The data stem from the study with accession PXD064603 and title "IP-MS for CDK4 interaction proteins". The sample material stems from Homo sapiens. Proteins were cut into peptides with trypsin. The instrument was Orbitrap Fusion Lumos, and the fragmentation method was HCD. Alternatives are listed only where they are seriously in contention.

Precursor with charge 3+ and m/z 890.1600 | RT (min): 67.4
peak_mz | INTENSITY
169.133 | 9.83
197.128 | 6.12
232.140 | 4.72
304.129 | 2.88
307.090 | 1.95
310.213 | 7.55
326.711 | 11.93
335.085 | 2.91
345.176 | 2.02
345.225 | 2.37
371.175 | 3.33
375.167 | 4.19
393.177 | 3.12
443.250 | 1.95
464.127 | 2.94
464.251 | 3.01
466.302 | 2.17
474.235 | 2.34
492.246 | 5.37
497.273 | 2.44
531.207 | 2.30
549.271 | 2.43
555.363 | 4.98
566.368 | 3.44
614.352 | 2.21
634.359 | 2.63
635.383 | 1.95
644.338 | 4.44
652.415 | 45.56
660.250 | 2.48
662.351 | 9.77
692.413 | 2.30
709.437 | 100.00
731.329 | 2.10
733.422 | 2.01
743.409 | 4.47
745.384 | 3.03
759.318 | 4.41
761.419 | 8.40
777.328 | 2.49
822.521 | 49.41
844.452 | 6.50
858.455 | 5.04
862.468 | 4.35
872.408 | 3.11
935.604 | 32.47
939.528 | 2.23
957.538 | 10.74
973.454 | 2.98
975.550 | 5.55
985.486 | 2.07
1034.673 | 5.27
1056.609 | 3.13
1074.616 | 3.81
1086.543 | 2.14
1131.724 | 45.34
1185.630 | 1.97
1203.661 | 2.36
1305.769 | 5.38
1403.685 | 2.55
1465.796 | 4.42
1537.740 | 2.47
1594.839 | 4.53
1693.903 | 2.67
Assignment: FSSAVGLVTIVEC[+57.0215]C[+71.0371]PVLLGPPLLGR
Confidence in the match: very likely
PTMs: carbamidomethylation on C13 and propionamide on C14; Calculated mass: 2667.4492 Da; Cleavages seen: 19 of 24; Species: Homo sapiens; Order not shown by the fragments: F1-A4, P21-L22, G24-R25
Assignments: 709.44 = y7, 822.52 = y8, 652.42 = y6, 1131.72 = y11, 935.60 = y9, 326.71 = y6 2+, 957.54 = b10-H2O, 169.13 = PV-CO internal, 662.35 = b7, 761.42 = b8, 310.21 = PVL internal, 844.45 = b9-H2O, 197.13 = PV internal, 975.55 = b10, 1305.77 = y12, 492.25 = b5, 1034.67 = y10, 555.36 = y5, 232.14 = y2, 1594.84 = y14, 743.41 = b8-H2O, 644.34 = b7-H2O, 1465.80 = y13, 862.47 = b9, 375.17 = b4-H2O, 1074.62 = b11, 566.37 = y11 2+, 371.18 = C[+71.0371]PV internal, 1056.61 = b11-H2O, 393.18 = b4, 464.25 = a5, 464.13 = EC[+57.0215]C[+71.0371] internal, 335.09 = C[+57.0215]C[+71.0371] internal, 304.13 = b3-H2O, 1693.90 = y15, 634.36 = a7, 1537.74 = b14, 549.27 = b6, 345.23 = y3, 1203.66 = b12, 474.24 = b5-H2O, 692.41 = y7-NH3, 531.21 = C[+57.0215]C[+71.0371]PV internal, 345.18 = SSAV internal, 733.42 = a8, 635.38 = y6-NH3, 443.25 = TIVE internal, 307.09 = C[+57.0215]C[+71.0371]-CO internal